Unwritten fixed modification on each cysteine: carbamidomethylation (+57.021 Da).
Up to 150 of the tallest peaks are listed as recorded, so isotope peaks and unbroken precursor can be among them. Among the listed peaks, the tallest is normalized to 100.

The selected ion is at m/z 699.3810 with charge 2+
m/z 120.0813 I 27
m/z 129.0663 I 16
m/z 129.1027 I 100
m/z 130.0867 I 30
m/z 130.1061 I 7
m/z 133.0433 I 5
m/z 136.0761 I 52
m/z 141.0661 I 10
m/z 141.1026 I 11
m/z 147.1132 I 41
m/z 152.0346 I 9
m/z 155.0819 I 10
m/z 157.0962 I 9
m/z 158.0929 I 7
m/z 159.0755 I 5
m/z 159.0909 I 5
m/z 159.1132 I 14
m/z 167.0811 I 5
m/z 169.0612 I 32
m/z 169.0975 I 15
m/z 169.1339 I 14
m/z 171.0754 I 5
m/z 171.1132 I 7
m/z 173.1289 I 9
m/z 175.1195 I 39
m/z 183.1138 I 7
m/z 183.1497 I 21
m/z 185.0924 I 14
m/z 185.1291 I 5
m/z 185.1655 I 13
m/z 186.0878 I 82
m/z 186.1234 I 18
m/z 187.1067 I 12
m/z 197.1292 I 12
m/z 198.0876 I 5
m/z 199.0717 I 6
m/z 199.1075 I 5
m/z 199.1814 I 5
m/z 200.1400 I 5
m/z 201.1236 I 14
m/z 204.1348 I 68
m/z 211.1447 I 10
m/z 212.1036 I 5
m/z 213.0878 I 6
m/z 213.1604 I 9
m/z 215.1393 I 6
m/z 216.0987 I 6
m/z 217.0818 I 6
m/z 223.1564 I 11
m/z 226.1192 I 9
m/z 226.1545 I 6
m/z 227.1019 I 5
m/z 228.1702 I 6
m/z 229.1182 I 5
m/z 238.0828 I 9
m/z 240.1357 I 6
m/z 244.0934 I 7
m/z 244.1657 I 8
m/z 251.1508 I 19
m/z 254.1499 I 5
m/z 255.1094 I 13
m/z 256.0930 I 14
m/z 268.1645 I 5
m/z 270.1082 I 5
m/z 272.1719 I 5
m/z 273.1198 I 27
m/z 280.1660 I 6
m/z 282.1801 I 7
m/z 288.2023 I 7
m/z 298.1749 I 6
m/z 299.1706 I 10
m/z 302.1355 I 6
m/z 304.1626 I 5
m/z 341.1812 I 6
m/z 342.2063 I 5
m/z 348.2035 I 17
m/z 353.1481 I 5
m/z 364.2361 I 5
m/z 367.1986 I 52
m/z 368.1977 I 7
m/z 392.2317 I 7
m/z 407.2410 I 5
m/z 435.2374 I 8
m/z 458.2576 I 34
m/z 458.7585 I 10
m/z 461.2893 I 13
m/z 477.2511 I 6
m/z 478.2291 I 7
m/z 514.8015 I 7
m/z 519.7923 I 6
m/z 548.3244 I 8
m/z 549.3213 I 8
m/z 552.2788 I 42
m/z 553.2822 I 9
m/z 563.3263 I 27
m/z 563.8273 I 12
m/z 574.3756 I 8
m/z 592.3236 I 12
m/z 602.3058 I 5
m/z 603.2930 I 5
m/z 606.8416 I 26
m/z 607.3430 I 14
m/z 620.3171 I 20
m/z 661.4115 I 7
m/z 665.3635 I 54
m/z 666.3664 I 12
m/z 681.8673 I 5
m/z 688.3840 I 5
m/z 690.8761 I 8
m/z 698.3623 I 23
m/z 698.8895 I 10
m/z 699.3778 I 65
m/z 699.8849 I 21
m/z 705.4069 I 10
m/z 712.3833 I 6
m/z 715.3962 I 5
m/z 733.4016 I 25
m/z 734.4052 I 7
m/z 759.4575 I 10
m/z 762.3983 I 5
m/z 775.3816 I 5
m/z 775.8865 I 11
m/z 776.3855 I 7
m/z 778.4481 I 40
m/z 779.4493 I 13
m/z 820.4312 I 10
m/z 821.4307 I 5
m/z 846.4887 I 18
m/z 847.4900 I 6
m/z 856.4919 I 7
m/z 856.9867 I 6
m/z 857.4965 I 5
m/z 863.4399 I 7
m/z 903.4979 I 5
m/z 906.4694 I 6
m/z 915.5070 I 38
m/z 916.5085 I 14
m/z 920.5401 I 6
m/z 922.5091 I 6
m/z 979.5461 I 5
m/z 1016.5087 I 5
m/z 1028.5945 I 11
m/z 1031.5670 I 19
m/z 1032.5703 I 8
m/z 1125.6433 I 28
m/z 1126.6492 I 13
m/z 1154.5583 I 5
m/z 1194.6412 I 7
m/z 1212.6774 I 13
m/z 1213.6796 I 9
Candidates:
* GQSPLHILGQYGK: 99%
PTMs: none; Molecular formula: C63H100N18O18; Backbone bonds with an ion: 10 of 12; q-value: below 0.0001; Protein's organism: Homo sapiens; Stretches of unproven order: G1-Q2, G9-Q10
Interpreted peaks: 129.1027 is y1-H2O, 130.0867 is y1-NH3, 130.1061 is y1-H2O 13C, 136.0761 is imm. Y, 147.1132 is y1, 157.0962 is int(SP-CO), 158.0929 is a2, 167.0811 is int(SP-H2O), 169.0612 is b2-NH3, 171.1132 is int(LG), 183.1497 is int(PL-CO), 185.0924 is int(SP), 186.0878 is b2, 186.1234 is y2-H2O, 187.1067 is y2-NH3, 198.0876 is int(QS-H2O), 204.1348 is y2, 211.1447 is int(PL), 216.0987 is int(QS), 223.1564 is int(LH-CO), 251.1508 is int(LH), 255.1094 is b3-H2O, 256.0930 is b3-NH3, 273.1198 is b3, 280.1660 is int(SPL-H2O), 298.1749 is int(SPL), 299.1706 is int(LGQ), 348.2035 is int(PLH), 353.1481 is b4-NH3, 364.2361 is int(LHI), 367.1986 is y3, 435.2374 is int(SPLH), 458.2576 is y8++, 458.7585 is y8++ 13C, 461.2893 is int(PLHI), 478.2291 is y4-NH3, 514.8015 is y9++, 552.2788 is y5, 553.2822 is y5 13C, 563.3263 is y10++, 563.8273 is y10++ 13C, 574.3756 is int(PLHIL), 592.3236 is a6, 602.3058 is b6-H2O, 603.2930 is b6-NH3, 606.8416 is y11++, 607.3430 is y11++ 13C, 620.3171 is b6, 665.3635 is y6, 666.3664 is y6 13C, 690.8761 is parent-NH3++, 699.3778 is parent++, 699.8849 is parent++ 13C, 705.4069 is a7, 715.3962 is b7-H2O, 733.4016 is b7, 734.4052 is b7 13C, 778.4481 is y7, 779.4493 is y7 13C, 846.4887 is b8, 847.4900 is b8 13C, 915.5070 is y8, 916.5085 is y8 13C, 1028.5945 is y9, 1031.5670 is b10, 1032.5703 is b10 13C, 1125.6433 is y10, 1126.6492 is y10 13C, 1194.6412 is b11, 1212.6774 is y11, 1213.6796 is y11 13C

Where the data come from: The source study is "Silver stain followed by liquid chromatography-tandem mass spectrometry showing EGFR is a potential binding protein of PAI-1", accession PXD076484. The biological material was derived from Homo sapiens. Sample conditions: strain: Panc-1; material: pancreatic ductal adenocarcinoma cells; treatment: pull-down with bait Flag-PAI-1; extract: anti-Flag immunoprecipitate. The sample was digested using trypsin. Tandem mass spectra were obtained on Q Exactive Plus by means of HCD fragmentation.